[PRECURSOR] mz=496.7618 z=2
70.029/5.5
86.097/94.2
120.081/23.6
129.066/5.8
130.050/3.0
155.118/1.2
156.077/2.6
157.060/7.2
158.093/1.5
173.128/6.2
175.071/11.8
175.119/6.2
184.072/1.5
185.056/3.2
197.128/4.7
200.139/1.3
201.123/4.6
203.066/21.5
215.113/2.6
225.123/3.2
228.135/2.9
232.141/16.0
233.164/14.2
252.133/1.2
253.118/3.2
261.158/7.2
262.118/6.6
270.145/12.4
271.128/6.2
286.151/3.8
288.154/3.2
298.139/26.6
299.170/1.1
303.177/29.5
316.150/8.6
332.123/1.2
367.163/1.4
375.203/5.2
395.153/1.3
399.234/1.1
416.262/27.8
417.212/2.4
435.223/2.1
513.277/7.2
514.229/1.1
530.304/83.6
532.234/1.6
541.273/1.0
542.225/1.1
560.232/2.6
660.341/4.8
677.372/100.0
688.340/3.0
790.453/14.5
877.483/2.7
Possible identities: {"N[Deamidated]SLFNLAGR": "99%"}
Source protein: Uncharacterized protein (SMACR_06851, A0A8S8ZPC3)
Precursor neutral mass: 991.509 Da
Order not shown by the fragments: none
Peaks accounted for:
* 86.10 = immonium L/I
* 120.08 = immonium F
* 129.07 = internal AG
* 158.09 = y1-NH3
* 173.13 = internal SL-CO
* 175.07 = a2
* 175.12 = y1
* 185.06 = b2-H2O
* 200.14 = internal NL-CO
* 201.12 = internal SL
* 203.07 = b2
* 215.11 = y2-NH3
* 228.14 = internal NL
* 232.14 = y2
* 233.16 = internal LF-CO
* 261.16 = internal LF
* 262.12 = internal FN
* 286.15 = y3-NH3
* 288.15 = a3
* 298.14 = b3-H2O
* 299.17 = internal NLA
* 303.18 = y3
* 316.15 = b3
* 375.20 = internal LFN
* 399.23 = y4-NH3
* 416.26 = y4
* 513.28 = y5-NH3
* 530.30 = y5
* 560.23 = b5-NH3
* 660.34 = y6-NH3
* 677.37 = y6
* 790.45 = y7
* 877.48 = y8

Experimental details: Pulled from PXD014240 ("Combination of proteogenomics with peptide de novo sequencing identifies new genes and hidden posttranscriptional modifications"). Sample source (organism): Sordaria macrospora. Sample conditions: strain: R19027 (wild type); genotype: wild type; genome: PRJNA391581; material: mycelium; time: 7 days; medium: BMM liquid medium; method: trypsin digestion, pH 8. The sample was digested using trypsin.